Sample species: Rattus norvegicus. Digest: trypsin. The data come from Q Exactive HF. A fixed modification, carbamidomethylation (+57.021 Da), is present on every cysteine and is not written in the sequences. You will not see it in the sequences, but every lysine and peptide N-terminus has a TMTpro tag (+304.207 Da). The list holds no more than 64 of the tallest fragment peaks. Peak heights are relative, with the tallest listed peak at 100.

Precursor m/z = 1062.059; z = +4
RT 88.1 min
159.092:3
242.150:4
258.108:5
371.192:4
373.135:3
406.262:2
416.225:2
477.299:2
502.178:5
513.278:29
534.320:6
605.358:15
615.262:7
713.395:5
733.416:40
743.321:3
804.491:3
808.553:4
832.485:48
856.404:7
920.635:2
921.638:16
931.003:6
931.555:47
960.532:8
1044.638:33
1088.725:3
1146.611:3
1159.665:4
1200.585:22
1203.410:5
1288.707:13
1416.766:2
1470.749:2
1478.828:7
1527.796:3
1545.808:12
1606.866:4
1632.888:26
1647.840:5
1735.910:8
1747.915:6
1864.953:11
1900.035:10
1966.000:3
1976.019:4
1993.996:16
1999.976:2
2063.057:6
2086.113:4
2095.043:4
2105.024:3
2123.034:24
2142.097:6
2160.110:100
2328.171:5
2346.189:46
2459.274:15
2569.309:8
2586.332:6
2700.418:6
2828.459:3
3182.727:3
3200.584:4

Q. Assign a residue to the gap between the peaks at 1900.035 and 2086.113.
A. Measured gap 186.078 versus residue mass 186.079: a match to tryptophan (W).

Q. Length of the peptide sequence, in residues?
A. Number of residues: 34.

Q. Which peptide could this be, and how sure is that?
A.
  TAGAQVVLN[+0.9840]EQELQLWPSDLDKPSSSESLPPGSR: secure

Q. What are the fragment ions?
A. 159.092 -> Imm-W, 242.150 -> internal LQ, 258.108 -> internal EQ, 371.192 -> internal QEL, 373.135 -> internal N[+0.9840]EQ, 406.262 -> b1+, 416.225 -> y4+, 477.299 -> b2+, 502.178 -> internal N[+0.9840]EQE, 513.278 -> y5+, 534.320 -> b3+, 605.358 -> b4+, 713.395 -> y7+, 733.416 -> b5+, 804.491 -> a6+, 832.485 -> b6+, 931.003 -> y15++, 931.555 -> b7+, 960.532 -> internal PSDLDK, 1044.638 -> b8+, 1159.665 -> b9+, 1200.585 -> y12+, 1288.707 -> b10+, 1416.766 -> b11+, 1470.749 -> y24-NH3++, 1527.796 -> b12-H2O+, 1545.808 -> b12+, 1606.866 -> b24-NH3++, 1632.888 -> y13+, 1747.915 -> y14+, 1900.035 -> b15+, 1976.019 -> y16+, 2063.057 -> y17+, 2086.113 -> b16+, 2142.097 -> y18-H2O+, 2160.110 -> y18+, 2328.171 -> y19-H2O+, 2346.189 -> y19+, 2459.274 -> y20+, 2569.309 -> y21-H2O+, 2700.418 -> y22+